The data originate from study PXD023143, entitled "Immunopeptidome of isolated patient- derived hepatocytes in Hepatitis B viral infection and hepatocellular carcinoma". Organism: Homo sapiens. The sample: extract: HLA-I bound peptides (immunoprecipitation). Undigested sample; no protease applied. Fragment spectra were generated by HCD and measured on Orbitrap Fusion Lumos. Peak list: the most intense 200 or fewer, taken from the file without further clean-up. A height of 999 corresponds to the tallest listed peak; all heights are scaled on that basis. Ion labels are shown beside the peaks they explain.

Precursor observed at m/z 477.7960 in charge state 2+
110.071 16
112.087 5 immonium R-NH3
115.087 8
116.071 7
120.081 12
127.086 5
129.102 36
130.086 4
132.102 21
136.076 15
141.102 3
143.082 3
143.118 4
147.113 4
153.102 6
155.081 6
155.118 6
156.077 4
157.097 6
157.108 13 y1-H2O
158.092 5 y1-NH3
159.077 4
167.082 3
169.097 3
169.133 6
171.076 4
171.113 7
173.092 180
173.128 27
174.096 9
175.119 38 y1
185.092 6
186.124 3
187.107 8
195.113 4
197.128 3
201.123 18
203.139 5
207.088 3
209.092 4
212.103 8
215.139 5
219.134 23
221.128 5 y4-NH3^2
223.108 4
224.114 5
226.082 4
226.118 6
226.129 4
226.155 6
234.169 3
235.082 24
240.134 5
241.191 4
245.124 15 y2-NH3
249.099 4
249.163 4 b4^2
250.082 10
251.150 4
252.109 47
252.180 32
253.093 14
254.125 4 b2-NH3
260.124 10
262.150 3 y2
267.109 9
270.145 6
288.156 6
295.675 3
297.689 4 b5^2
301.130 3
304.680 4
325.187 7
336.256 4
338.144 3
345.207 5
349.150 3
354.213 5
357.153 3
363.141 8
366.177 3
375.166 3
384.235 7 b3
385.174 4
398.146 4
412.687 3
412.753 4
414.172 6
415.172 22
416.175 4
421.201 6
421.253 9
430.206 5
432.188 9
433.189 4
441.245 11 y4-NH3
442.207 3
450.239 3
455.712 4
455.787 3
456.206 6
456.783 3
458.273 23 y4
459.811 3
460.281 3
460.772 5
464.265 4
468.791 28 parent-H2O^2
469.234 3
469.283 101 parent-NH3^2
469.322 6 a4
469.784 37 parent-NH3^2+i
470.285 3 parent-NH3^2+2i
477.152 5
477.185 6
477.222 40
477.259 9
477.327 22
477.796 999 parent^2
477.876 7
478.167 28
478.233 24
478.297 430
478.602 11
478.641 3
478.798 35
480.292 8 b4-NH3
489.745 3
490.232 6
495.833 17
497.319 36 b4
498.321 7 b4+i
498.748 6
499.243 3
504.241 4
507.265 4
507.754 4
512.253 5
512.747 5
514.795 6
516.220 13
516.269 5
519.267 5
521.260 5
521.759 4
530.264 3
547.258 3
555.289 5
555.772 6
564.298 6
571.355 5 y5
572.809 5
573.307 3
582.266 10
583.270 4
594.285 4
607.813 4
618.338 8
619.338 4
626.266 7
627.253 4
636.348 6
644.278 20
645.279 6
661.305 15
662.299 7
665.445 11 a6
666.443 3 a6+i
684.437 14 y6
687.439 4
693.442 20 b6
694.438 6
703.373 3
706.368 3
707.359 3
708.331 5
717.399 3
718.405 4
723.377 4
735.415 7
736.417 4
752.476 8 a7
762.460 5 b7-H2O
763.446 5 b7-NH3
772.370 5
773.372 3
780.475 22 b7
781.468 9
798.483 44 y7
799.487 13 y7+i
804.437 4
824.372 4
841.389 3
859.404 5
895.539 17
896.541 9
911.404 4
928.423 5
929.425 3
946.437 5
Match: RNLIPVSR
Posterior probability: 0.99
Other contenders: none
Molecular formula: C41H75N15O11
Calculated monoisotopic mass: 953.5770 Da
Cleavages seen: 7 of 7
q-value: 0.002
Source protein: Sp110 nuclear body protein (SP110, Q9HB58)
Position in protein: 56-63
Organism: Homo sapiens
Stretches of unproven order: none